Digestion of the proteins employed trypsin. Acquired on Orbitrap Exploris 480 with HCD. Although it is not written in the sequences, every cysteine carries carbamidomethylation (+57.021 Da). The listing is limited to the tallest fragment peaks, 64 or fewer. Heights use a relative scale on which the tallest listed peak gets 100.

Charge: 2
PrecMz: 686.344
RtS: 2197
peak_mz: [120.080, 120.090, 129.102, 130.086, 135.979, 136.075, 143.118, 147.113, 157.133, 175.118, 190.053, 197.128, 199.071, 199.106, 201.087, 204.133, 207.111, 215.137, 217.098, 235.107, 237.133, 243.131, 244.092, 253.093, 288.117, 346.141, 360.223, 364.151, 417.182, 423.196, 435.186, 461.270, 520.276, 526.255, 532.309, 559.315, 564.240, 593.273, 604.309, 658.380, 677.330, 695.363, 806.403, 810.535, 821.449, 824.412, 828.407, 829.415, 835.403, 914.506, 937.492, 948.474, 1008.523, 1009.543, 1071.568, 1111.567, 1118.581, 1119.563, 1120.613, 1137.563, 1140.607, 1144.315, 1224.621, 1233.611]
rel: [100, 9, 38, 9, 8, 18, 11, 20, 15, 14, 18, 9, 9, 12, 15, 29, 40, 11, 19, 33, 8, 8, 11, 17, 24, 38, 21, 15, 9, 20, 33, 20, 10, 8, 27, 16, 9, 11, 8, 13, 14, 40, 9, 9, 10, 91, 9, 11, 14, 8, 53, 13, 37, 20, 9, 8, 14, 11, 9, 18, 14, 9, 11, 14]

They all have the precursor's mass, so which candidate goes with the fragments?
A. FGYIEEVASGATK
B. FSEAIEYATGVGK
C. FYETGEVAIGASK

Answer B: FSEAIEYATGVGK. b and y ions matched in the spectrum: 2 for A, 14 for B and 2 for C.

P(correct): 0.99
Peak identities:
m/z 120.080: imm(F)
m/z 129.102: y1-H2O
m/z 130.086: y1-NH3
m/z 136.075: imm(Y)
m/z 147.113: y1
m/z 201.087: int. EA
m/z 204.133: y2
m/z 207.111: a2
m/z 215.137: int. IE-CO
m/z 217.098: b2-H2O
m/z 235.107: b2
m/z 243.131: int. IE
m/z 288.117: int. SEA
m/z 346.141: b3-H2O
m/z 360.223: y4
m/z 364.151: b3
m/z 417.182: b4-H2O
m/z 435.186: b4
m/z 461.270: y5
m/z 532.309: y6
m/z 677.330: precursor-H2O++
m/z 695.363: y7
m/z 806.403: y8-H2O
m/z 824.412: y8
m/z 937.492: y9
m/z 1008.523: y10
m/z 1119.563: y11-H2O
m/z 1137.563: y11
m/z 1224.621: y12